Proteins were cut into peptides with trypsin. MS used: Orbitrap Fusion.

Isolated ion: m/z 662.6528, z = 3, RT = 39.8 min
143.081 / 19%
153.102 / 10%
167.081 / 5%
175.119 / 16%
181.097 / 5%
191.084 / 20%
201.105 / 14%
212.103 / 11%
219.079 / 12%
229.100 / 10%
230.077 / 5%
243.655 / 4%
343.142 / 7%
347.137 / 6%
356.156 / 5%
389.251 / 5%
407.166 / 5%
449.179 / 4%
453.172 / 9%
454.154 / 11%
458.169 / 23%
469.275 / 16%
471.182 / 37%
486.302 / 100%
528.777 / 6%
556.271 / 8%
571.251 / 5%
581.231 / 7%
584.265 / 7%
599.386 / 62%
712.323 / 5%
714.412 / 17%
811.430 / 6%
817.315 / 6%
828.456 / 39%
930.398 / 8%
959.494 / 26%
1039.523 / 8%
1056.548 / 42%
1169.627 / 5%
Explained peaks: 175.119 -> y1 | 389.251 -> y3 | 486.302 -> y4 | 243.655 -> y4++ | 599.386 -> y5 | 714.412 -> y6 | 828.456 -> y7 | 959.494 -> y8 | 1056.548 -> y9 | 528.777 -> y9++ | 1169.627 -> y10 | 219.079 -> b2 | 347.137 -> b3 | 817.315 -> b8 | 930.398 -> b9 | 469.275 -> y4-NH3 | 811.430 -> y7-NH3 | 1039.523 -> y9-NH3 | 191.084 -> a2 | 201.105 -> int PM-CO | 212.103 -> int PN | 229.100 -> int PM | 230.077 -> int ND | 343.142 -> int PMN | 356.156 -> int PNGS | 458.169 -> int PMND | 471.182 -> int PNGSD | 571.251 -> int PMNDI | 584.265 -> int PNGSDL
First choice: SMQPNGSDLPMNDIPTLR (0.99)
Modified residues: none; Molecular formula: C82H136N24O29S2; Matched intensity: 86%; Observed mass: 1984.937 Da; Residues the ladder does not order: S1-M2, P4-D8, T16-L17